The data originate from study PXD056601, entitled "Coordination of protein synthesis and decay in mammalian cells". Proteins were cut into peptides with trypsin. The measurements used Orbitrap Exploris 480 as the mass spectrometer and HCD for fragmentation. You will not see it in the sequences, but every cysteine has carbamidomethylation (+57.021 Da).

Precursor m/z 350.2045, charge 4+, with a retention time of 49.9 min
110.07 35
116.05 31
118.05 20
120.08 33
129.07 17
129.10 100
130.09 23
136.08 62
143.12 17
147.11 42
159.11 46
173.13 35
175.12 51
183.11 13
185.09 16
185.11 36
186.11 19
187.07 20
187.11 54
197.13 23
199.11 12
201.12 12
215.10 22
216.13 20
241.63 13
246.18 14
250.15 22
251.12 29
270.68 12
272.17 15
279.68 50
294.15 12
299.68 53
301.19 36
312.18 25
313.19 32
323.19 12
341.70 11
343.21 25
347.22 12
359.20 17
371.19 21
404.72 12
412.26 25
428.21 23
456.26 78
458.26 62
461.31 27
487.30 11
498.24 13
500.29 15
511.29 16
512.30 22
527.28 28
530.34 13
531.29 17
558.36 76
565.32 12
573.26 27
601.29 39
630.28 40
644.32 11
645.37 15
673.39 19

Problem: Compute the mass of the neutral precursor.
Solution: 1396.789 Da, calculated as (m/z − 1.00728) × 4.

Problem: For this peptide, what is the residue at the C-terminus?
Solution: That is lysine (K).

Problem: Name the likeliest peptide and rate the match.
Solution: VPSKDVVDPSKVK
Certainty: 0.99

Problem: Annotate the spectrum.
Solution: 147.11 [y1] | 246.18 [y2] | 461.31 [y4] | 558.36 [y5] | 279.68 [y5^2] | 673.39 [y6] | 197.13 [b2] | 412.26 [b4] | 527.28 [b5] | 129.10 [y1-18] | 130.09 [y1-17] | 270.68 [y5-18^2]

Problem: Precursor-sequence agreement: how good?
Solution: Compared with the calculated m/z (350.2054), the error amounts to -2.6 ppm.

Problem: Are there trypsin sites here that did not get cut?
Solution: Cleavage was missed after K4 and K11, for a total of 2.

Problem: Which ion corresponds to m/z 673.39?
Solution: m/z 673.39 represents y6, namely the last 6 residues (DPSKVK), charge 1+.

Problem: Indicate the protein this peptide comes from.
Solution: Filamin-B (Flnb, Q80X90), residues 1413 to 1425.